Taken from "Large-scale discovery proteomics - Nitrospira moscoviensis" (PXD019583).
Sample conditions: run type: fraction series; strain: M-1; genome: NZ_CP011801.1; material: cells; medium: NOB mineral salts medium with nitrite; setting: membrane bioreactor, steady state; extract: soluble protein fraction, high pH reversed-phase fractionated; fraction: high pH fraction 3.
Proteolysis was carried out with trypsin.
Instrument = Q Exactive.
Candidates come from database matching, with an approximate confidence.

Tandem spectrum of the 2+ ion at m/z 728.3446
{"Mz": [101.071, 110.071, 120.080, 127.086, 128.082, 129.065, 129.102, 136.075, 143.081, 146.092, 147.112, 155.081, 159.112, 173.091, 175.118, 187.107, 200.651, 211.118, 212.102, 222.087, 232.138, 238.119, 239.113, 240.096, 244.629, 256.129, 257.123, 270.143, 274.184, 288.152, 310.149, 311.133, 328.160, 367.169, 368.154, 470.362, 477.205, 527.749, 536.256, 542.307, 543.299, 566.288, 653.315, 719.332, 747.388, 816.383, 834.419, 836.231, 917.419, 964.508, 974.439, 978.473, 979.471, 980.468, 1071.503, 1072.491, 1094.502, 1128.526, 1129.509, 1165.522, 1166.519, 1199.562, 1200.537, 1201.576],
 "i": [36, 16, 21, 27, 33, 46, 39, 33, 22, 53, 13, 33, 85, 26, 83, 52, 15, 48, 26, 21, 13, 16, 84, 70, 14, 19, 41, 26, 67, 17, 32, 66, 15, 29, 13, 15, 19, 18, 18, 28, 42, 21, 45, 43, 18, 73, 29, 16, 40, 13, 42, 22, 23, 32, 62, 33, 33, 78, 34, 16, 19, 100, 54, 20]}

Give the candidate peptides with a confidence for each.
QQAGPGTYSYEVR
Reliability: very high, 99%

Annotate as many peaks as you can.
{"1199.562": "y11", "239.113": "b2-H2O", "175.118": "y1", "1128.526": "y10", "816.383": "y6", "240.096": "b2-NH3", "274.184": "y2", "311.133": "b3-NH3", "1071.503": "y9", "129.065": "int(AG)", "653.315": "y5", "719.332": "precursor-H2O++", "257.123": "b2", "101.071": "a1", "155.081": "int(GP)", "136.075": "imm(Y)", "310.149": "b3-H2O", "367.169": "b4-H2O", "127.086": "int(GP-CO)", "212.102": "int(GPG)", "566.288": "y4", "256.129": "int(PGT)", "536.256": "y9++", "238.119": "int(PGT-H2O)", "328.160": "b3", "368.154": "b4-NH3"}

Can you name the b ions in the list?
b2 and b3.

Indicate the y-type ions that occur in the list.
y1, y2, y4, y5, y6, y9, y10 and y11.

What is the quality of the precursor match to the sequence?
Compared with the calculated m/z (728.3468), the error amounts to -3.0 ppm.

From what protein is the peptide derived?
Uncharacterized protein (NITMOv2_0482, A0A0K2G7J4), residues 127 to 139.